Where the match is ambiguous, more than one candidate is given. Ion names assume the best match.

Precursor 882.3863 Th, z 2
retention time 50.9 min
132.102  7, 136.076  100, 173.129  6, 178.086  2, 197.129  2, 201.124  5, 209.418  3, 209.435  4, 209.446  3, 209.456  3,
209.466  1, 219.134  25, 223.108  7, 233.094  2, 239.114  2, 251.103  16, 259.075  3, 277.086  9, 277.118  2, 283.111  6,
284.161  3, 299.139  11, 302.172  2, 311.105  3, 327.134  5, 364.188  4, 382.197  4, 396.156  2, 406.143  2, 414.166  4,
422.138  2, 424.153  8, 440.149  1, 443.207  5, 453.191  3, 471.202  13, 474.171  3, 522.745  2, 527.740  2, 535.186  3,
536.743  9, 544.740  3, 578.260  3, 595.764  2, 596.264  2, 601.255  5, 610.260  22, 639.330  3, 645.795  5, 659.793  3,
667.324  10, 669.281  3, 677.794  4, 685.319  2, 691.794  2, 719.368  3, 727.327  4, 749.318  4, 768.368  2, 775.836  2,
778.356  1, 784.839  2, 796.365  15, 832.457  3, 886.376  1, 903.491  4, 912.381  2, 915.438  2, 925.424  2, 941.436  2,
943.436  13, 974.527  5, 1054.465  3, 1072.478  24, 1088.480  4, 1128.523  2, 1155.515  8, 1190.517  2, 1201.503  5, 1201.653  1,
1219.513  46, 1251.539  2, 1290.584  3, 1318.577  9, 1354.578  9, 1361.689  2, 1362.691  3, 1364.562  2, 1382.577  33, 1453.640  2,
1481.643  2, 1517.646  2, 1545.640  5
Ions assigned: 132.102 = y1 | 136.076 = Imm-Y | 197.129 = internal PV | 201.124 = y2-H2O | 219.134 = y2 | 223.108 = internal YS-CO | 233.094 = b2 | 239.114 = internal TH | 251.103 = internal YS | 259.075 = internal EM(+15.99)-H2O | 277.086 = internal EM(+15.99) | 277.118 = internal EF | 283.111 = internal M(+15.99)Y-CO | 299.139 = internal YY-CO | 311.105 = internal M(+15.99)Y | 327.134 = internal YY | 364.188 = y3-H2O | 382.197 = y3 | 396.156 = internal YYS-H2O | 406.143 = internal FEM(+15.99)-H2O | 414.166 = internal YYS | 422.138 = internal EM(+15.99)Y-H2O | 424.153 = internal FEM(+15.99) | 440.149 = internal EM(+15.99)Y | 443.207 = a4 | 453.191 = b4-H2O | 471.202 = b4 | 474.171 = internal M(+15.99)YY | 527.740 = b9-H2O++ | 536.743 = b9++ | 601.255 = b10-H2O++ | 610.260 = b10++ | 639.330 = a6 | 667.324 = b6 | 691.794 = b11++ | 749.318 = internal PVEFEM(+15.99) | 768.368 = a7 | 778.356 = b7-H2O | 796.365 = b7 | 915.438 = a8 | 925.424 = b8-H2O | 943.436 = b8 | 1054.465 = b9-H2O | 1072.478 = b9 | 1155.515 = b10-CH4SO | 1201.503 = b10-H2O | 1219.513 = b10 | 1318.577 = b11-CH4SO | 1354.578 = a11 | 1364.562 = b11-H2O | 1382.577 = b11 | 1481.643 = b12-CH4SO | 1517.646 = a12 | 1545.640 = b12
Sequence: MTTHPVEFEM(+15.99)YYSL
Posterior probability: 0.99
Chemical formula: C80H114N16O25S2
Precursor mass error: -0.1 ppm
Share of listed intensity explained: 82%
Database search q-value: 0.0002
Taxon: Cupriavidus necator
Order not shown by the fragments: M1-T2, T3-H4, P5-V6

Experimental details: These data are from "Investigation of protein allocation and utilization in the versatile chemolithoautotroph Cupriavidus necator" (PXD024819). Material from Cupriavidus necator H16 was analysed. Sample details: strain: H16 (DSM 428); genome: GCA_000009285.2; material: whole cells; setting: chemostat steady state; medium: minimal medium, ammonium limitation (fructose carbon source); dilution rate: 0.25 per hour. The enzyme used for digestion was trypsin. Instrument: Q Exactive HF; fragmentation: HCD.